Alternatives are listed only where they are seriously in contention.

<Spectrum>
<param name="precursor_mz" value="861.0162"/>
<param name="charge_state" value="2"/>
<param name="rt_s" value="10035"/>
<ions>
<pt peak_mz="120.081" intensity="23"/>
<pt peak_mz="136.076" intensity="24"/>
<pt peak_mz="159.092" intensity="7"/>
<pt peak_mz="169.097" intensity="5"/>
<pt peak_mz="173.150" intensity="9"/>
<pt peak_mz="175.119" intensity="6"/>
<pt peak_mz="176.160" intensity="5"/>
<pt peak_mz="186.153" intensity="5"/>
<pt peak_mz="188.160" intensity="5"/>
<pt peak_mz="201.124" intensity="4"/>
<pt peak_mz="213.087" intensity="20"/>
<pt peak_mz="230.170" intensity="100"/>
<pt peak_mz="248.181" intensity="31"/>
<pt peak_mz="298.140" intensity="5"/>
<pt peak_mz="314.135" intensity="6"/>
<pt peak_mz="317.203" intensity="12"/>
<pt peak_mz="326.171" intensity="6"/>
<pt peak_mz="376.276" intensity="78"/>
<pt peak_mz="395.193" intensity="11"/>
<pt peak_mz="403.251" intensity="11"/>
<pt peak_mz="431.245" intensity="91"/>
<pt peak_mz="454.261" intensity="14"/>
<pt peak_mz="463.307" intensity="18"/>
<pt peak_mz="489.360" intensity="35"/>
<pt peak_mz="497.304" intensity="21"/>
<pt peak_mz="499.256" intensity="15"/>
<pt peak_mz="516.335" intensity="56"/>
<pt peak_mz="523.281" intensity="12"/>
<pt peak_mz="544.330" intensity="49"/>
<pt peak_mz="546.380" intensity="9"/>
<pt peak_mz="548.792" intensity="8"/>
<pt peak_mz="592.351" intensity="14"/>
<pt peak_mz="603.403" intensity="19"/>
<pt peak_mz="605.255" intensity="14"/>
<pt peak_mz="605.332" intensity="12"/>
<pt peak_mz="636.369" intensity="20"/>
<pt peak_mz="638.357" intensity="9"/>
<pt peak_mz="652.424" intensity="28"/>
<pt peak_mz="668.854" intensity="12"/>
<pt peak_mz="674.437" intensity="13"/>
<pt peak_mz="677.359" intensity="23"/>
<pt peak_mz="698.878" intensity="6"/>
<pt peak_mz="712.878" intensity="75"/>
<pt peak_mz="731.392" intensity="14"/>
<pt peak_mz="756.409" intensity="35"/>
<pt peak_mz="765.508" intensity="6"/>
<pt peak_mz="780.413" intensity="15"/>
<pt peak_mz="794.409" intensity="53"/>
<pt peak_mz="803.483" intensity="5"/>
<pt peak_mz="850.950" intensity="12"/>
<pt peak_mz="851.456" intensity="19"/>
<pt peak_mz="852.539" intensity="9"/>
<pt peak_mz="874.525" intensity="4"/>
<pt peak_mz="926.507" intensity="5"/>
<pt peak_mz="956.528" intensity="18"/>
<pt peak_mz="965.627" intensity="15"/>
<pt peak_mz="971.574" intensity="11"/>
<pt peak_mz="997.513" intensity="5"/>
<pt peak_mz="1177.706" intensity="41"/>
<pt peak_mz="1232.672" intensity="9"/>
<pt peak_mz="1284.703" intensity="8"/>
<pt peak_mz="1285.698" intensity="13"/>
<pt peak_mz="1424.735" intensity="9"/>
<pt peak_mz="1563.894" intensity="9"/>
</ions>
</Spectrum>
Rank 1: (+229.16)-SNIPDLSIYLK(+229.16)
Assignment confidence: 0.99
Formula: C74[13C]8H135N15[15N]2O22
Theoretical neutral mass: 1720.0177 Da
Precursor mass error: +0.1 ppm
Share of listed intensity explained: 51%
Bonds covered: 9 of 10
Protein: E3 ubiquitin-protein ligase CBL-B (CBLB, Q13191)
Position in protein: 755-765
Species: Homo sapiens
Order not shown by the fragments: P4-D5
Identified fragments:
136.076  immonium Y
201.124  int(LS)
213.087  int(PD)
230.170  cleaved tag
317.203  b1
326.171  int(IPD)
376.276  y1
403.251  a2
431.245  b2
489.360  y2
516.335  a3
544.330  b3
652.424  y3
756.409  b5
765.508  y4
852.539  y5
956.528  b7
965.627  y6
1177.706  y8
1232.672  b9

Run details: Taxonomy: Homo sapiens. Sample conditions: material: lung tissue; clinical group: never-smoker lung adenocarcinoma without EGFR or ALK alteration; extract: tryptic peptides, high-pH reversed-phase fraction, global proteome; fraction: 15. Proteolytic enzyme: trypsin. Fragmentation by HCD; spectra measured on Q Exactive.